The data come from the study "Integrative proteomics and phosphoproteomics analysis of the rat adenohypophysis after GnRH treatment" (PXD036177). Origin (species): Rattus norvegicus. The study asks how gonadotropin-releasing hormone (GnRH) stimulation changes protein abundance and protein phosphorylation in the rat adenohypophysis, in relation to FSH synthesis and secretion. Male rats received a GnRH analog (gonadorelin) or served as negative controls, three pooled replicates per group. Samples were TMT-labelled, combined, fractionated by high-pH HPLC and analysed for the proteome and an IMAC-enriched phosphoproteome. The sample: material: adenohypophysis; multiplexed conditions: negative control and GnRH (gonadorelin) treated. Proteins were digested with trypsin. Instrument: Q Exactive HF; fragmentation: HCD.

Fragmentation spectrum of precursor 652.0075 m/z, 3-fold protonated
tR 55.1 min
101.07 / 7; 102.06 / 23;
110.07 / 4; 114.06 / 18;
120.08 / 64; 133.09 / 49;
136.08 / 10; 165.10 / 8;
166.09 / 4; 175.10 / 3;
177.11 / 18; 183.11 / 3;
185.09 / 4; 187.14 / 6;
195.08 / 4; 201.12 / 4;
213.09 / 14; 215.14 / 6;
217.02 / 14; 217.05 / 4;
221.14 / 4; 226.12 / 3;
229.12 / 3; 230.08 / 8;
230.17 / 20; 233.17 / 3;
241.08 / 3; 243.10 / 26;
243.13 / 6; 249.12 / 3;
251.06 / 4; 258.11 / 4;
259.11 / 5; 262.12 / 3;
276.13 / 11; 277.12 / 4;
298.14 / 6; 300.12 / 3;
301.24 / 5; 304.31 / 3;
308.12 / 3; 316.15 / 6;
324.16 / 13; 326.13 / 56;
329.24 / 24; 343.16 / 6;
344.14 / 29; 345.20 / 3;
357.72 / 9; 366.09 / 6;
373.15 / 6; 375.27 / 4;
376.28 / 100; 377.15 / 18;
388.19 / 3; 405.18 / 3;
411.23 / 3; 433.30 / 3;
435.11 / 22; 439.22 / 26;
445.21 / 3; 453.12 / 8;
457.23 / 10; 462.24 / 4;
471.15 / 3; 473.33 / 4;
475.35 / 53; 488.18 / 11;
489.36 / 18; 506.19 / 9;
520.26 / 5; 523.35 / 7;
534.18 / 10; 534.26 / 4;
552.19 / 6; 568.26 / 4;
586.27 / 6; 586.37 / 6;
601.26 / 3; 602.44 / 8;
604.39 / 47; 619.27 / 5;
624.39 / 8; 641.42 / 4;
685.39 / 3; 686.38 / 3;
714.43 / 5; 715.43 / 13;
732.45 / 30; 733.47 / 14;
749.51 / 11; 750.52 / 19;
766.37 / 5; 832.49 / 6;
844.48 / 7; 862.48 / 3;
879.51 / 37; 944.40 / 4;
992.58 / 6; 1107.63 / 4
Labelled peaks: {"y1": 376.28, "y2": 475.35, "y3": 604.39, "y4": 732.45, "y5": 879.51, "y7": 1107.63, "b1": 114.06, "b2": 243.10, "b3": 344.14, "b4": 457.23, "b5": 586.27, "y3-H2O": 586.37, "y4-H2O": 714.43, "y4-H2O(2+)": 357.72, "y5-NH3": 862.48, "b3-H2O": 326.13, "b4-H2O": 439.22, "b5-H2O": 568.26, "b8-H2O": 944.40, "a3": 316.15, "int. TL-CO": 187.14, "int. DI-CO": 201.12, "int. TL": 215.14, "int. DI": 229.12, "int. ND": 230.08, "int. LE": 243.13, "int. EF-CO": 249.12, "int. QE": 258.11, "int. EF-H2O": 259.11, "int. FN": 262.12, "int. FQ": 276.13, "int. EF": 277.12, "int. NDI": 343.16, "int. FND": 377.15, "int. FQE": 405.18, "int. EFND": 506.19, "Imm-Q": 101.07, "Imm-E": 102.06, "Imm-F": 120.08, "whole tag": 230.17}
ID: (+42.01)-AETLEFNDIFQEVK(+229.16) 99%
Elemental formula: C86[13C]4H137N18[15N]O29; Precursor error: +3.7 ppm; Cleavages seen: 11 of 13; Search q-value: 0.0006; Taxon: Rattus norvegicus; Neutral mass: 1953.001 Da; Stretches of unproven order: F6-N7, D8-I9